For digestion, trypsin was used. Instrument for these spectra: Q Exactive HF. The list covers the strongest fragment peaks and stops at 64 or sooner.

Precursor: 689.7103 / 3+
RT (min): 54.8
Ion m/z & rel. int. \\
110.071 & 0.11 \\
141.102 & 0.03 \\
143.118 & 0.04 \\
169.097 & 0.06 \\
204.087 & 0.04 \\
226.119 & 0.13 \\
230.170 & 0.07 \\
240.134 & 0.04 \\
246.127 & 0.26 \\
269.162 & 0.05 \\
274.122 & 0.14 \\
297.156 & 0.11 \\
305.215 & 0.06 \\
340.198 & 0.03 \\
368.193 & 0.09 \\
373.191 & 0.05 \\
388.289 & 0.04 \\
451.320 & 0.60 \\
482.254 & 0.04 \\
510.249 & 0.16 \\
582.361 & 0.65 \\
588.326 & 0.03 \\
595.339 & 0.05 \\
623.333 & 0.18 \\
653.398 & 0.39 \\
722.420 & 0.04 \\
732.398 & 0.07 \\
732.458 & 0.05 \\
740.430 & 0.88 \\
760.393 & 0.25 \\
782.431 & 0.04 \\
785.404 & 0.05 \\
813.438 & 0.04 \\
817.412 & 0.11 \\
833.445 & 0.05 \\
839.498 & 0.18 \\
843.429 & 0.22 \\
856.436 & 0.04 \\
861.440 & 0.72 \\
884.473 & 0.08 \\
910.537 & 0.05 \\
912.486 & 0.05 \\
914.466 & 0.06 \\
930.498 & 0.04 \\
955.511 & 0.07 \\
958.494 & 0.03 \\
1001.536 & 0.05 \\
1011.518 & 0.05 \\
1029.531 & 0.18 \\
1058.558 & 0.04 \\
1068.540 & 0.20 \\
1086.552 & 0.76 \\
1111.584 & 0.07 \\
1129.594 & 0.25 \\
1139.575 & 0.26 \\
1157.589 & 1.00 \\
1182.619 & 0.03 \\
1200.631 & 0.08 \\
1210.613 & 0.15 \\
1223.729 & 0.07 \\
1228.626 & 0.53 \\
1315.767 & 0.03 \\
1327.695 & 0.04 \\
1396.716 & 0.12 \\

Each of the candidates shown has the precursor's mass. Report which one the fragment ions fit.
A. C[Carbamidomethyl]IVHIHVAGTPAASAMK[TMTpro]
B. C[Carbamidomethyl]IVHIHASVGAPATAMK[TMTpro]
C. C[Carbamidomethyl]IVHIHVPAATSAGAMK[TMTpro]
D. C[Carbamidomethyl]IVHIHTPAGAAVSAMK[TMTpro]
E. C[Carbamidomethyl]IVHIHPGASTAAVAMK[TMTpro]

The answer is D, C[Carbamidomethyl]IVHIHTPAGAAVSAMK[TMTpro].

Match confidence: high
Peak identities: 451.320 y1, 582.361 y2, 653.398 y3, 740.430 y4, 839.498 y5, 910.537 y6, 274.122 b2, 373.191 b3, 510.249 b4, 623.333 b5, 760.393 b6, 861.440 b7, 958.494 b8, 1029.531 b9, 1086.552 b10, 1157.589 b11, 1228.626 b12, 1327.695 b13, 722.420 y4-H2O, 595.339 y10-NH3^2, 843.429 b7-H2O, 1011.518 b9-H2O, 1068.540 b10-H2O, 1139.575 b11-H2O, 1210.613 b12-H2O, 1396.716 b14-H2O, 246.127 a2, 482.254 a4, 732.398 a6, 833.445 a7, 930.498 a8, 1001.536 a9, 1058.558 a10, 1129.594 a11, 1200.631 a12, 141.102 internal-PA-CO, 169.097 internal-PA, 226.119 internal-PAG, 297.156 internal-PAGA, 368.193 internal-PAGAA, 110.071 Imm-H, 305.215 whole tag